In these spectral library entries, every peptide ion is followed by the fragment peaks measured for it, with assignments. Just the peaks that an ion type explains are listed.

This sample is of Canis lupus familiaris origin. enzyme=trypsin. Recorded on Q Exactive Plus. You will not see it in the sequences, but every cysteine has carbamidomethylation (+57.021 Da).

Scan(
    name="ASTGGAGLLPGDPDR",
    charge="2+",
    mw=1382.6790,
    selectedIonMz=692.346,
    m_z=np.array([131.081,159.077,175.119,216.098,242.114,242.149,299.135,374.169,387.198,484.214,502.226,597.299,656.300,769.382,882.469,939.489,1010.528,1067.550,1124.569]),
    int=np.array([40,72,409,82,75,35,35,62,999,41,35,59,705,249,76,220,62,60,88]),
    assignment=["a2","b2","y1","internal TGG","b3-H2O","internal AGL","b4-H2O","b5","y3","b7-H2O","b7","b8-H2O","y6","y7","b11","y9","y10","y11","y12"]
)
Confidence in the match: very high, 99%